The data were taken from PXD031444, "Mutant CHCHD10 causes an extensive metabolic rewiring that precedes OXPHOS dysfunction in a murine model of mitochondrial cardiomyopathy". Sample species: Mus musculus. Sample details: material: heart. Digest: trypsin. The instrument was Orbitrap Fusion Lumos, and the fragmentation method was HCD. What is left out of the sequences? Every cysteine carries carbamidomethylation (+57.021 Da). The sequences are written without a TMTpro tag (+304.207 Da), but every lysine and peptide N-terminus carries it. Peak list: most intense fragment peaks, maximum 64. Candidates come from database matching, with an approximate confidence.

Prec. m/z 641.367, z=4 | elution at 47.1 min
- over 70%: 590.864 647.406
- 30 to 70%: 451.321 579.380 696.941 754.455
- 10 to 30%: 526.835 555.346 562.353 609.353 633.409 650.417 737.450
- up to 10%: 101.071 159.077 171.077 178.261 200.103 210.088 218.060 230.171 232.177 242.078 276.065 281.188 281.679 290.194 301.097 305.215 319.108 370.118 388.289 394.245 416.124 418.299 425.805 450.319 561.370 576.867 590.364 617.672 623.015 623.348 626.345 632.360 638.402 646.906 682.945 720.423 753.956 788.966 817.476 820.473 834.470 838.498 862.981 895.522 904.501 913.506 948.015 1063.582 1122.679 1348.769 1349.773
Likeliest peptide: LKSDGALVDCGTSAQK
Estimated confidence: 0.99
Mods: only the fixed ones; Chemical formula: C91[13C]21H191N23[15N]6O35S; Theoretical neutral mass: 2561.4305 Da; Cleavages seen: 14 of 15; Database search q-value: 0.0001; Source protein: Sepiapterin reductase (Spr, Q64105); Position in protein: 226-241; Species: Mus musculus
Ions assigned: 101.071 immonium Q | 159.077 GT internal | 200.103 AQ internal | 218.060 CG internal | 276.065 DC internal | 281.679 y2-NH3++ | 290.194 y2++ | 301.097 CGT-H2O internal | 305.215 whole tag | 319.108 CGT internal | 418.299 b1 | 425.805 b2++ | 451.321 y1 | 526.835 b4++ | 555.346 b5++ | 561.370 y2-H2O | 562.353 y2-NH3 | 579.380 y2 | 590.864 b6++ | 638.402 b7-H2O++ | 647.406 b7++ | 650.417 y3 | 696.941 b8++ | 720.423 y4-NH3 | 737.450 y4 | 754.455 b9++ | 834.470 b10++ | 838.498 y5 | 862.981 b11++ | 895.522 y6 | 904.501 b12-H2O++ | 913.506 b12++ | 948.015 b13-H2O++